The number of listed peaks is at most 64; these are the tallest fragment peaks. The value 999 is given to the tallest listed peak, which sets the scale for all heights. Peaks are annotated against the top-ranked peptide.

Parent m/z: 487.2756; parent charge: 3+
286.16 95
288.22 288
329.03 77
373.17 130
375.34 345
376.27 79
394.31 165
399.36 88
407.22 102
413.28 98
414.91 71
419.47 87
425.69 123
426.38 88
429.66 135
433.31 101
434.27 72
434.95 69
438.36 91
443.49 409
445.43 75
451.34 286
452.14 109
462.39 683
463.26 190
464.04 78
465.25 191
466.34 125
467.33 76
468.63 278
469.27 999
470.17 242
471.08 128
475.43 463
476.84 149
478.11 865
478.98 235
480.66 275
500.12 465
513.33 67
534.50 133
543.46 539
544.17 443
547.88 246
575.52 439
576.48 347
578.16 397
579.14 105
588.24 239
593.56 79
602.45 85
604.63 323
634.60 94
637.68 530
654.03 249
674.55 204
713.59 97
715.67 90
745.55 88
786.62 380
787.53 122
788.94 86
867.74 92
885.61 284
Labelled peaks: b3 = 286.16 | y2 or y5++ = 288.22 | y3 = 375.34 | y3 13C = 376.27 | b10++ = 443.49 | y4-NH3 = 445.43 | y4 = 462.39 | y4 13C = 463.26 | b11++ = 500.12 | b6-H2O = 513.33 | b12++ = 543.46 | y5 = 575.52 | b13-H2O++ = 578.16 | y12++ = 588.24 | b7 = 602.45 | b14-H2O++ = 634.60 | y13++ = 637.68 | y6 = 674.55 | y7 = 745.55 | b9 = 786.62 | b9 13C = 787.53 | b10 = 885.61
Proposed peptide: ADVSGTALAVISSLR - confident
Elemental formula: C62H110N18O22
Precursor mass error: +0.5 ppm
Bonds covered: 8 of 14
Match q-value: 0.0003
Observed mass: 1458.805 Da
Residues whose order the peaks leave open: A1-D2, S4-A7, S13-R15

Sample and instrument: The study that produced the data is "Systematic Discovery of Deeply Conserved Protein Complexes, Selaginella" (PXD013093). The sample material stems from Selaginella moellendorffii. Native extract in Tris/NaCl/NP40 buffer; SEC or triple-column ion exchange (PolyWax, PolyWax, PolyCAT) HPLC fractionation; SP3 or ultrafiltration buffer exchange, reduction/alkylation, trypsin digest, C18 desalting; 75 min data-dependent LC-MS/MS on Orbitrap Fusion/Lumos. The sample: run type: fraction series; material: green tissue; extract: native protein extract, size exclusion chromatography; fraction: SEC fraction 30. Enzyme: trypsin. Instrument = Orbitrap Fusion Lumos. Fragments were measured at unit resolution, so match them within 0.5 m/z.